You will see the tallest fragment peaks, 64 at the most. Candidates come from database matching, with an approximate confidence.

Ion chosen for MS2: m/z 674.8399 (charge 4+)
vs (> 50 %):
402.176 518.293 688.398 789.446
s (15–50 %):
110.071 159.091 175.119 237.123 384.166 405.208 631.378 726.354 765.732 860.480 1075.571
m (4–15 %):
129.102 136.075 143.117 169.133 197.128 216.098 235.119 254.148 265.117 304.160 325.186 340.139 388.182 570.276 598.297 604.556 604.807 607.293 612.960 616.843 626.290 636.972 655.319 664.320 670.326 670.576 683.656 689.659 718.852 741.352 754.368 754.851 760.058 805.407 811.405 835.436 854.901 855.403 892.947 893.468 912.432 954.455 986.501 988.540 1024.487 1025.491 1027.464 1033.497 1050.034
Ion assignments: 518.293: y4; 402.176: b3; 688.398: y6; 789.446: y7; 405.208: y3; 110.071: imm. H; 860.480: y8; 237.123: a2; 726.354: b7; 631.378: y5; 159.091: imm. W; 765.732: y21^3; 1075.571: y10; 175.119: y1; 384.166: b3-H2O; 169.133: int(PV-CO); 988.540: y9; 670.326: b18^3; 670.576: p-NH3^4; 235.119: int(HP); 754.851: b13^2; 1027.464: b9; 892.947: y16^2; 1033.497: b19^2; 1050.034: y19^2; 954.455: b17^2; 655.319: b6; 216.098: int(SQ); 598.297: b5; 612.960: b16^3; 835.436: y15^2; 325.186: int(PVGA); 197.128: int(PV); 855.403: b15^2 isotope; 304.160: y2; 912.432: b8; 388.182: y3-NH3; 254.148: int(PVG); 1024.487: b19-H2O^2; 626.290: int(PVGAWD); 136.075: imm. Y; 265.117: b2; 570.276: b15^3; 854.901: b15^2
Call: TYHPVGAWDSKEHLSQATGILTER, very high
PTMs: none
Calculated mass: 2695.3354 Da
Precursor mass error: -1.8 ppm
Bond coverage: 18 of 23
From protein: Lysozyme g-like protein 2 (LYG2, Q86SG7)
Location: 132-155
Taxon: Homo sapiens
Residues whose order the peaks leave open: T1-Y2, P4-V5, S10-H13

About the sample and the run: Sample from Homo sapiens. How were the ions fragmented? By HCD.